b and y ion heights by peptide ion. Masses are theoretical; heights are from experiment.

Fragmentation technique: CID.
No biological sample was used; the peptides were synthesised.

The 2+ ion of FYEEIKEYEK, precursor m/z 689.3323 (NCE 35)
{276.155, 4} y2|{311.139, 24} b2|{405.224, 2} y6++|{439.219, 26} y3|{440.182, 16} b3|{469.745, 2} y7++
{534.266, 39} y8++|{568.261, 37} y4|{569.224, 32} b4|{615.798, 66} y9++|{616.280, 66} b9++|{682.308, 1} b5
{696.356, 28} y5|{809.440, 48} y6|{810.403, 20} b6|{938.483, 59} y7|{939.446, 44} b7|{1067.526, 100} y8
{1102.509, 11} b8|{1230.589, 5} y9|{1231.552, 27} b9

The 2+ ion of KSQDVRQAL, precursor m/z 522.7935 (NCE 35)
{203.139, 1} y2|{216.134, 4} b2|{244.153, 2} y4++|{293.687, 1} y5++|{331.198, 5} y3|{344.193, 4} b3
{351.201, 1} y6++|{357.698, 2} b6++|{415.230, 2} y7++|{421.728, 13} b7++|{457.246, 45} b8++|{458.746, 5} y8++
{459.220, 65} b4|{487.299, 20} y4|{558.288, 4} b5|{586.367, 100} y5|{701.394, 21} y6|{714.389, 6} b6
{829.453, 30} y7|{842.448, 1} b7|{913.485, 1} b8|{916.485, 98} y8

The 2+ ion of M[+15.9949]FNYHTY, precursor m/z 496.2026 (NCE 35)
{182.081, 8} y1|{283.129, 23} y2|{292.129, 1} y4++|{295.111, 38} b2|{349.151, 1} y5++|{355.142, 3} b5++
{405.666, 39} b6++|{409.154, 19} b3|{420.188, 24} y3|{422.685, 1} y6++|{572.217, 9} b4|{583.251, 36} y4
{697.294, 100} y5|{709.276, 31} b5|{810.324, 16} b6|{844.362, 17} y6

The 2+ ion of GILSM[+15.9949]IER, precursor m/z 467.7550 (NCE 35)
{171.113, 13} b2|{175.119, 8} y1|{282.644, 1} y4++|{284.197, 18} b3|{304.162, 11} y2|{326.160, 1} y5++
{371.229, 5} b4|{382.702, 100} y6++|{417.246, 11} y3|{439.244, 1} y7++|{518.264, 5} b5|{564.281, 10} y4
{631.348, 8} b6|{651.313, 67} y5|{760.391, 16} b7|{764.397, 51} y6

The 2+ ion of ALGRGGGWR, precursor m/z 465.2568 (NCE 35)
{175.119, 11} y1|{185.128, 4} b2|{228.140, 1} b5++|{242.150, 1} b3|{256.651, 2} b6++|{266.635, 1} y5++
{285.161, 100} b7++|{361.198, 2} y2|{373.196, 8} y7++|{378.201, 1} b8++|{398.251, 8} b4|{418.220, 2} y3
{429.738, 2} y8++|{475.241, 4} y4|{512.294, 1} b6|{532.263, 26} y5|{569.315, 4} b7|{688.364, 1} y6
{745.385, 1} y7|{755.395, 21} b8